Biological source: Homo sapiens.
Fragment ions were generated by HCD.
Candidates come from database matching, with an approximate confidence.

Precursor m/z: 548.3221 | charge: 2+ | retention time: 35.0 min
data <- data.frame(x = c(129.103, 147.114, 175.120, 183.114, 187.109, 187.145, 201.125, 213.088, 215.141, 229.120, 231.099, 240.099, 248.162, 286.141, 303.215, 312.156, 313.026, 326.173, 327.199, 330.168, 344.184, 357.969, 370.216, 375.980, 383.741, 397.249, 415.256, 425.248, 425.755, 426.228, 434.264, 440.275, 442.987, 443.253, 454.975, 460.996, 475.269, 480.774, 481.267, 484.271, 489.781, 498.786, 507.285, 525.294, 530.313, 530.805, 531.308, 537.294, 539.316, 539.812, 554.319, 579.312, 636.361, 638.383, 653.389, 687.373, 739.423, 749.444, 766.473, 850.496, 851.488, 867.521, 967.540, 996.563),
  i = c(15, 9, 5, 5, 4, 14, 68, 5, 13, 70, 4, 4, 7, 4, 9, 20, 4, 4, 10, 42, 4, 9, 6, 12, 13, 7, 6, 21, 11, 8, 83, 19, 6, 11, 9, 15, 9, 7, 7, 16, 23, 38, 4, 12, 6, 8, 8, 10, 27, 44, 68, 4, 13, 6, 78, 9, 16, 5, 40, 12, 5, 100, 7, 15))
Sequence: VETLVNHRK
Confidence: very high
Chemical formula: C47H82N16O14
Theoretical neutral mass: 1094.6196 Da
Precursor mass error: +9.1 ppm
Protein: Sorting nexin-1 (SNX1, Q13596)
Residues: 330-338
Organism: Homo sapiens
Order not fixed by the main ion series: none
Identified fragments: 867.521 -> y7; 434.264 -> y7(2+); 653.389 -> y5; 229.120 -> b2; 554.319 -> y4; 201.125 -> a2; 539.812 -> prec-17(2+); 330.168 -> b3; 766.473 -> y6; 498.786 -> y8(2+); 539.316 -> prec-18(2+); 489.781 -> y8-18(2+); 312.156 -> b3-18; 440.275 -> y3; 996.563 -> y8; 129.103 -> y1-18; 187.145 -> int(TL-28); 215.141 -> int(TL); 383.741 -> y6(2+); 636.361 -> y5-17; 850.496 -> y7-17; 425.755 -> y7-17(2+); 443.253 -> b4; 537.294 -> y4-17; 327.199 -> y5(2+); 303.215 -> y2; 475.269 -> b8(2+); 147.114 -> y1; 415.256 -> a4; 213.088 -> int(ET-18); 749.444 -> y6-17; 231.099 -> int(ET); 507.285 -> int(VNHR); 344.184 -> int(ETL); 326.173 -> int(ETL-18)